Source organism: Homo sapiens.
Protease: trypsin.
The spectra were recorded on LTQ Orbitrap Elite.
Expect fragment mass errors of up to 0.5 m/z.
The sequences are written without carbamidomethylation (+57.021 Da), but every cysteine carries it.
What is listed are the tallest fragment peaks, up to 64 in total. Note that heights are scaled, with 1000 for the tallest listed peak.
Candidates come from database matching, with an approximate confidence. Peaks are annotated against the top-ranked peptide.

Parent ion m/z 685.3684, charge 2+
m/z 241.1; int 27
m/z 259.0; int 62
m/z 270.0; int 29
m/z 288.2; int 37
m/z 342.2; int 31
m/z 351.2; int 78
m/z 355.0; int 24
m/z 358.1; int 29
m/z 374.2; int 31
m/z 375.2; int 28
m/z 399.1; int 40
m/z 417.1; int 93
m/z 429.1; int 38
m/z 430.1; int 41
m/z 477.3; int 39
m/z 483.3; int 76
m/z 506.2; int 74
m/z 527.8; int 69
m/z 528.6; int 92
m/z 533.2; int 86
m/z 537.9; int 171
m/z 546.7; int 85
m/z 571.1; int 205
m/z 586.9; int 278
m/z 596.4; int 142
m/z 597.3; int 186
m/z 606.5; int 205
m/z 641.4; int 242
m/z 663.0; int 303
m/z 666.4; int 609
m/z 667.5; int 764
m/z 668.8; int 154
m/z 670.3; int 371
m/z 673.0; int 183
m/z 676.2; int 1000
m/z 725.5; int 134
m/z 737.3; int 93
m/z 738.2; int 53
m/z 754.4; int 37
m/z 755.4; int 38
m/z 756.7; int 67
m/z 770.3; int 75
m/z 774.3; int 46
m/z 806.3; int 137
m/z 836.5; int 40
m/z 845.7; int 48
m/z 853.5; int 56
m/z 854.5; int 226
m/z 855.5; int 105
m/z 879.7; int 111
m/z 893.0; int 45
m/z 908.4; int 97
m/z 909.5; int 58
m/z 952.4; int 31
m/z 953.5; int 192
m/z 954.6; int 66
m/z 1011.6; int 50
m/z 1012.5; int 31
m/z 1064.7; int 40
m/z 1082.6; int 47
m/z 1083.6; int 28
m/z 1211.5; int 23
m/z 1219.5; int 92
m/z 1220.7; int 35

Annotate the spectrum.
{"y3": 351.2, "y4": 483.3, "y5": 596.4, "y6": 725.5, "y7": 854.5, "y8": 953.5, "y8 2+": 477.3, "y9": 1082.6, "y10 2+": 606.5, "b3": 288.2, "b4": 417.1, "b7": 774.3, "b11": 1219.5, "y7-H2O": 836.5, "y10-H2O 2+": 597.3, "b3-H2O": 270.0, "b4-H2O": 399.1, "precursor-H2O 2+": 676.2, "y7 M+1": 855.5, "y8 M+1": 954.6, "y9 M+1": 1083.6, "b11 M+1": 1220.7}

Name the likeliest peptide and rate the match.
SAEEVEEIK[Label:2H(4)]AEK[Label:2H(4)] (0.99)

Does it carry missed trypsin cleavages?
None were missed.

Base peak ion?
The ion at m/z 676.2 is precursor-H2O 2+, corresponding to the whole peptide after loss of water.

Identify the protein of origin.
Peptidyl-prolyl cis-trans isomerase-like 4 (PPIL4, Q8WUA2), residues 204 to 215.

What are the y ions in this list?
y3, y4, y5, y6, y7, y8, y9 and y10.